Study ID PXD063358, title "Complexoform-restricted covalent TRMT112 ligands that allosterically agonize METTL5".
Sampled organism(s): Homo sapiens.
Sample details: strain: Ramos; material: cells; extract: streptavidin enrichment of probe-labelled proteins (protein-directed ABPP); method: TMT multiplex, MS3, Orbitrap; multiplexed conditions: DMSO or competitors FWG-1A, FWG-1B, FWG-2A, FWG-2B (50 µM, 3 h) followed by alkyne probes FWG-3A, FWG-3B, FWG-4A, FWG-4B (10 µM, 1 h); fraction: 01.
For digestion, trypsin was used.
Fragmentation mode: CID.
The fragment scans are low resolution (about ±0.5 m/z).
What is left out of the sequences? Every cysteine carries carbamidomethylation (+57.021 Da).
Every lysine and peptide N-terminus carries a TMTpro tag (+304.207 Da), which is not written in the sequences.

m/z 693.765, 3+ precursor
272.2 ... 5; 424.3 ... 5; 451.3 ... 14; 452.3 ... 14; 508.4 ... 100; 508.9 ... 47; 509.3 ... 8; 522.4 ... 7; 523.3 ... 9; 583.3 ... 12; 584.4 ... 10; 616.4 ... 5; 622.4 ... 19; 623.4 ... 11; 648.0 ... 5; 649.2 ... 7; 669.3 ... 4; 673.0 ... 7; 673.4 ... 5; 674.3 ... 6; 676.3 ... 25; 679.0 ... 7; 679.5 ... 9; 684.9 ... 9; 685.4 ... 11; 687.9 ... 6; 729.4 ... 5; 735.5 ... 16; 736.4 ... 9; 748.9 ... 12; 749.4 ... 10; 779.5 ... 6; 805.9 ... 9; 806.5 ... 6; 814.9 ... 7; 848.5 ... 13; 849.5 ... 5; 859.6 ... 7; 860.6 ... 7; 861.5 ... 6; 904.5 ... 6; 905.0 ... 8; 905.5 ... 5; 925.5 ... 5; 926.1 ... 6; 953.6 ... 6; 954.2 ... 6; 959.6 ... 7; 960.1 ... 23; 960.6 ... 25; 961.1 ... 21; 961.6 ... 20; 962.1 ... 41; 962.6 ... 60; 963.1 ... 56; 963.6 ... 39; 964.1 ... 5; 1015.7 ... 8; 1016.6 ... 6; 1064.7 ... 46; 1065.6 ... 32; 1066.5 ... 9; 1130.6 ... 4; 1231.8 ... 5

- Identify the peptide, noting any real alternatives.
  FAVLLTDKPTIPR, probability 99%

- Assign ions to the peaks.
  272.2 y2 | 424.3 a1 | 508.4 y6(2+) | 523.3 b2 | 583.3 y5 | 616.4 y8(2+) | 622.4 b3 | 673.0 y9(2+) | 729.4 y10(2+) | 735.5 b4 | 736.4 b4 isotope | 748.9 b8(2+) | 904.5 b11(2+) | 1015.7 y6 | 1016.6 y6 isotope | 1064.7 b7 | 1065.6 b7 isotope | 1130.6 y7 | 1231.8 y8